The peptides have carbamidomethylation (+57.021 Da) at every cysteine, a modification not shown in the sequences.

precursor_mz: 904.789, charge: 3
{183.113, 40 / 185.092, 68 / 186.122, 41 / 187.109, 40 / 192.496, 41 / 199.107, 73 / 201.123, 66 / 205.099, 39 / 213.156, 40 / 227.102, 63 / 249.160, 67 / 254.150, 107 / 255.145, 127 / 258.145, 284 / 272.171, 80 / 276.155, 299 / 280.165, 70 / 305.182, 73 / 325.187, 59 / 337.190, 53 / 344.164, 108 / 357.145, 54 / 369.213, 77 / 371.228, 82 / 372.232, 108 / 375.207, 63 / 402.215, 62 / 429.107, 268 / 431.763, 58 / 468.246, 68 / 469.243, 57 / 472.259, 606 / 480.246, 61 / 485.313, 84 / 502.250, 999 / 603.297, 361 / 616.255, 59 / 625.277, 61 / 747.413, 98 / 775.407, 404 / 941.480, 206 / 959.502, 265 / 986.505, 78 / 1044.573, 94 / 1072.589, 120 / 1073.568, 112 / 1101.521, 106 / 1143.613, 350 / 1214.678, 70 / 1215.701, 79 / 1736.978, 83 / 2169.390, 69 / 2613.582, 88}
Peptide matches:
  IYRENVPSIAVTAATSCYLTPEEK (confidence 90%)
Backbone bonds with an ion: 6 of 23
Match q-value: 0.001
Precursor neutral mass: 2711.345 Da
Order taken from the database: I1-V6, P7-S8, I9-A10, V11-L19, P21-E22, E23-K24
Interpreted peaks: 183.113 is int(SI-H2O) | 185.092 is int(PS) | 199.107 is int(TP) | 201.123 is int(SI) | 227.102 is int(PE) | 249.160 is a2+ | 258.145 is y2-H2O+ | 276.155 is y2+ | 369.213 is int(PSIA) | 371.228 is int(SIAV) | 480.246 is b8++ | 502.250 is y4+ | 603.297 is y5+ | 747.413 is a6+ | 775.407 is b6+ | 941.480 is b8-H2O+ | 959.502 is b8+ | 1143.613 is b10+

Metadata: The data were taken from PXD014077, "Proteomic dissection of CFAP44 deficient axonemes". Sample source (organism): Leishmania mexicana MHOM/GT/2001/U1103. Sample details: strain: MHOM/GT/2001/U1103 Cas9 T7; material: flagellar skeletons (axonemes) of promastigotes; genotype: parental (Cas9 T7); extract: detergent- and salt-insoluble flagellar skeleton fraction. Digested with trypsin. Setup: Q Exactive, HCD.